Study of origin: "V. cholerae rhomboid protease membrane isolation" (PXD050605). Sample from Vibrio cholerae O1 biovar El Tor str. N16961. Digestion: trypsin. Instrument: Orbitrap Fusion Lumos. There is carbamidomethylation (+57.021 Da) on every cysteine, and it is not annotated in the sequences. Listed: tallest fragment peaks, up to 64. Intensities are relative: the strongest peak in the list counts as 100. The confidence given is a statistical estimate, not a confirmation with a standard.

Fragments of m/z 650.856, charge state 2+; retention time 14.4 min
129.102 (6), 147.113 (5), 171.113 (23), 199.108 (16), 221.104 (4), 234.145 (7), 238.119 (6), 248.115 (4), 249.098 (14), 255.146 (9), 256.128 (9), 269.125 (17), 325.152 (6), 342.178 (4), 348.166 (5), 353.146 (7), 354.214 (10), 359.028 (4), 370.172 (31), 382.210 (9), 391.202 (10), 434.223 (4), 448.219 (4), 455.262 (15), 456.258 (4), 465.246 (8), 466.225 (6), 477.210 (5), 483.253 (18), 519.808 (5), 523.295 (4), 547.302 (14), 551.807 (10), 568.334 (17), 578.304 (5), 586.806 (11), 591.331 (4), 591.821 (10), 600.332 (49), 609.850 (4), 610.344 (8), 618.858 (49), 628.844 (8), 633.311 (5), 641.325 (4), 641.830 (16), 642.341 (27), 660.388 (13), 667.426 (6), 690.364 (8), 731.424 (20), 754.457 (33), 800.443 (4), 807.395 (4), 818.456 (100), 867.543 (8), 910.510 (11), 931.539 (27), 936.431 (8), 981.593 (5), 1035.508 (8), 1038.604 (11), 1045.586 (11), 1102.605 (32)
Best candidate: TPGNISAIRPM(+15.99)K
Estimated confidence: 99%
Mods: oxidation on M11
Monoisotopic mass: 1299.6969 Da
Cleavages seen: 10 of 11
Observed mass: 1299.697 Da
Order not shown by the fragments: P10-M11
Fragment annotation:
129.102 6 y_1-H2O
147.113 5 y_1
171.113 23 a_2
199.108 16 b_2
221.104 4 none
234.145 7 none
238.119 6 b_3-H2O
248.115 4 none
249.098 14 none
255.146 9 none
256.128 9 b_3
269.125 17 int PGN
325.152 6 none
342.178 4 a_4
348.166 5 none
353.146 7 b_4-NH3
354.214 10 none
359.028 4 none
370.172 31 b_4
382.210 9 int PGNI
391.202 10 y_3
434.223 4 none
448.219 4 none
455.262 15 a_5
456.258 4 none
465.246 8 b_5-H2O
466.225 6 none
477.210 5 none
483.253 18 b_5
519.808 5 y_10-CH4SO(2+)
523.295 4 y_9(2+)
547.302 14 y_4
551.807 10 y_10(2+)
568.334 17 y_11-CH4SO(2+)
578.304 5 none
586.806 11 none
591.331 4 y_11-H2O(2+)
591.821 10 y_11-NH3(2+)
600.332 49 y_11(2+)
609.850 4 none
610.344 8 none
618.858 49 prec-CH4SO(2+)
628.844 8 none
633.311 5 none
641.325 4 b_7
641.830 16 none
642.341 27 prec-NH3(2+)
660.388 13 y_5
667.426 6 y_6-CH4SO
690.364 8 none
731.424 20 y_6
754.457 33 y_7-CH4SO
800.443 4 y_7-H2O
807.395 4 none
818.456 100 y_7
867.543 8 y_8-CH4SO
910.510 11 b_9
931.539 27 y_8
936.431 8 none
981.593 5 none
1035.508 8 none
1038.604 11 y_10-CH4SO
1045.586 11 y_9
1102.605 32 y_10
Likely co-fragmented peptide: QHVEMLEAESK, 2+, precursor 650.82. Ions: y_2 234.145, y_4 434.223, y_7 807.395, y_8 936.431, y_9 1035.508